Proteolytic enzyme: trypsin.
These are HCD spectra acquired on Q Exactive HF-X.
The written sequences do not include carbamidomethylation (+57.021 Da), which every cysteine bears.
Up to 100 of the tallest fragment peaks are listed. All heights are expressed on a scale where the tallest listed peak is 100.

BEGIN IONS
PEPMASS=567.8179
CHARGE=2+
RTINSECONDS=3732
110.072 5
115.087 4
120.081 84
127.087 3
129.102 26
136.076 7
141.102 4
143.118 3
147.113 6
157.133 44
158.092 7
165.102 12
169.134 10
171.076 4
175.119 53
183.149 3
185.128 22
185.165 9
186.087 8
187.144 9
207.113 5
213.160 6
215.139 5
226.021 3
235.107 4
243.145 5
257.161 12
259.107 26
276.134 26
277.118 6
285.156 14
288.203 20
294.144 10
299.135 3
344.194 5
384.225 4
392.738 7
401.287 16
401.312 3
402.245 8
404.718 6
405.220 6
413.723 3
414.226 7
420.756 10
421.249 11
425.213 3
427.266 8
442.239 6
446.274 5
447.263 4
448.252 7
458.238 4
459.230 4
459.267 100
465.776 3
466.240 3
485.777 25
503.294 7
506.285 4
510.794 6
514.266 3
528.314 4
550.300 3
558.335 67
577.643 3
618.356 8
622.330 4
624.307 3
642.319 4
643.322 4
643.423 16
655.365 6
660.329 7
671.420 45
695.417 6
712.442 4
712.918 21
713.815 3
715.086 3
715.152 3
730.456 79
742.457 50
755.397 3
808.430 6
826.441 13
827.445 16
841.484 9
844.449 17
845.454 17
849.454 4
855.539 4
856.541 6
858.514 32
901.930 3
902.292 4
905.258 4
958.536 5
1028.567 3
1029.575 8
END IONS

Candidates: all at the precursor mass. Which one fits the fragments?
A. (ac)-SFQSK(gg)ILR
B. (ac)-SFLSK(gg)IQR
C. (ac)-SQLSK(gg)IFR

Which one? A, (ac)-SFQSK(gg)ILR.

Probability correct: 99%
Explained peaks: 120.081 -> immonium F | 730.456 -> y5 | 175.119 -> y1 | 858.514 -> y6 | 259.107 -> b2-H2O | 288.203 -> y2 | 401.287 -> y3 | 643.423 -> y4 | 421.249 -> y6-NH3(2+) | 420.756 -> y6-H2O(2+) | 841.484 -> y6-NH3 | 158.092 -> y1-NH3 | 503.294 -> y7(2+) | 277.118 -> b2 | 458.238 -> QSK(gg) internal | 712.442 -> y5-H2O